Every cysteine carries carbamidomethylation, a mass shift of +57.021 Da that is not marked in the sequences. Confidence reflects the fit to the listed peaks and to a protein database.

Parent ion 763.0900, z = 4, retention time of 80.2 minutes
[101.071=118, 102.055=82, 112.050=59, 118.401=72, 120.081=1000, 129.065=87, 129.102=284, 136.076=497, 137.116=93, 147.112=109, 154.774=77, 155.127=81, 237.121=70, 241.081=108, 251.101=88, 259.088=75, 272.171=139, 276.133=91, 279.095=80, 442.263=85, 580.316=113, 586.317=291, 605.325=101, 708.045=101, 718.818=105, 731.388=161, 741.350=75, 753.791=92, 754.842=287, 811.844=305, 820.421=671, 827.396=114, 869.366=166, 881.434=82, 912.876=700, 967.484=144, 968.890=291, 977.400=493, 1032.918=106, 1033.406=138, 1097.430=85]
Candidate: KVVDYSQFQESDDADEDYGRDSGPPTK at M+1
Confidence: probable
Formula: C129H190N34O52
Monoisotopic mass: 3047.3268 Da
Explained intensity: 73%
Source protein: Nuclear ubiquitous casein and cyclin-dependent kinase substrate 1 (NUCKS1, Q9H1E3)
Position in protein: 9-35
Labelled peaks: y1 147.112; y6 586.317; y13^2 718.818; y15^2 811.844; y16^2 869.366; y17^2 912.876; y18^2 977.400; b4 442.263; b5 605.325; b7 820.421; b8 967.484; y1-18 129.102; y18-17^2 968.890; y19-17^2 1032.918; YS internal 251.101; QF internal 276.133; DY internal 279.095; imm. Q 101.071; imm. E 102.055; imm. F 120.081; imm. Y 136.076

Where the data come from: The sample comes from Homo sapiens. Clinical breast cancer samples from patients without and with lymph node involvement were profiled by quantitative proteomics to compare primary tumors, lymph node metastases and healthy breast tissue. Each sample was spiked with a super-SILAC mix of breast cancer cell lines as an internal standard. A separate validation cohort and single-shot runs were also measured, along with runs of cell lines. Digestion: trypsin. MS/MS fragmentation: HCD.